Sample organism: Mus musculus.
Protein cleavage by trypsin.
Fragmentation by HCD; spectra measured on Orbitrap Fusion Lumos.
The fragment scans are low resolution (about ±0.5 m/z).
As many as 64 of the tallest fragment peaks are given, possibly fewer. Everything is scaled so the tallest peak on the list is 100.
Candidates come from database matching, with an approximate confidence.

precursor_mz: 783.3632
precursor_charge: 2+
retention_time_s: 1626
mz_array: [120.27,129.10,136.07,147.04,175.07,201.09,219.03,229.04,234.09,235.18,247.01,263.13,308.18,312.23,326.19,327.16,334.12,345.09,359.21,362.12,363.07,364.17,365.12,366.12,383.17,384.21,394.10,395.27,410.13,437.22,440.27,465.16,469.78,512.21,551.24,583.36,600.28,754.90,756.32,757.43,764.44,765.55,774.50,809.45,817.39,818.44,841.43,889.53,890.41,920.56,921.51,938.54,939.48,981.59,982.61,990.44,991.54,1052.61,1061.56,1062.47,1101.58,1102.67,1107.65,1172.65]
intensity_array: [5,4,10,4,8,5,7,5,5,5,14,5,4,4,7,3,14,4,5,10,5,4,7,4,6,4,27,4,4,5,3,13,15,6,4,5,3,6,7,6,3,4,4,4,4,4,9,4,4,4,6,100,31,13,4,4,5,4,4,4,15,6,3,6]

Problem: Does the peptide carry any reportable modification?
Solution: None to report.

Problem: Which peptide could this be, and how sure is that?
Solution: MDFAYPGSANSLHR
Confidence: 99%
Other possibilities: none close

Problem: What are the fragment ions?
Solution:
938.54: y9
939.48: y9 iso1
394.10: b3
469.78: y9(2+)
1101.58: y10
247.01: b2
465.16: b4
136.07: imm(Y)
841.43: y8
175.07: y1
219.03: a2
512.21: y4
1102.67: y10 iso1
1172.65: y11
921.51: y9-17
229.04: b2-18
437.22: a4
395.27: b3 iso1
312.23: y2
920.56: y9-18
764.44: b7-18
600.28: a5

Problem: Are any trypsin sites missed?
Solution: None present.